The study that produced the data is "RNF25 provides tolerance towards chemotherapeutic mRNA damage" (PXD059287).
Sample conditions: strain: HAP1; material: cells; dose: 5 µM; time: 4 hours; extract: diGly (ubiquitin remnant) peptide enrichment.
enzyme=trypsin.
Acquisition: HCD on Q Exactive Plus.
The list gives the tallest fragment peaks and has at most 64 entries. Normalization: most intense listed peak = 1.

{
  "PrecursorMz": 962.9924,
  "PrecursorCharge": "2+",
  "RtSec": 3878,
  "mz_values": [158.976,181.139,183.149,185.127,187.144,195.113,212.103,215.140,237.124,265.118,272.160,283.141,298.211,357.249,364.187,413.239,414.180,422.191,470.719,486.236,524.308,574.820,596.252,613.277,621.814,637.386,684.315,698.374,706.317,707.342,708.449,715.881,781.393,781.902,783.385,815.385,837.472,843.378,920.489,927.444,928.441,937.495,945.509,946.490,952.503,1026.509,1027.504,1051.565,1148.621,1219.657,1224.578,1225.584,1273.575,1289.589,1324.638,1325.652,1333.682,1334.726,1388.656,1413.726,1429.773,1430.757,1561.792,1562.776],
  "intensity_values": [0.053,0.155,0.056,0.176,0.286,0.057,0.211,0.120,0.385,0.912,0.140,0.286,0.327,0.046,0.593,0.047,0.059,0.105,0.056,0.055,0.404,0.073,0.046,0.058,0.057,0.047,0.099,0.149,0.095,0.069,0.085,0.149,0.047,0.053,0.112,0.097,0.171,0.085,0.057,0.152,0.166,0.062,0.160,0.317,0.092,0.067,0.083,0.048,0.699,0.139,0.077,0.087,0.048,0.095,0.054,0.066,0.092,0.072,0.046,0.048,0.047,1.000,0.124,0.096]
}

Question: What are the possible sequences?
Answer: TYVMPNAPVDEAIPLER[+10.0083] (0.99)

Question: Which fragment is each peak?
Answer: 185.127 (y1), 212.103 (PN internal), 237.124 (a2), 265.118 (b2), 283.141 (PNA internal), 364.187 (b3), 414.180 (MPNA internal), 524.308 (y4), 574.820 (y10^2), 637.386 (y5), 706.317 (b6), 715.881 (y13^2), 781.393 (y14^2), 837.472 (y7), 952.503 (y8), 1051.565 (y9), 1148.621 (y10), 1219.657 (y11), 1413.726 (y13-NH3), 1430.757 (y13), 1561.792 (y14)

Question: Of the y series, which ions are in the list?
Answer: y1, y4, y5, y7, y8, y9, y10, y11, y13 and y14.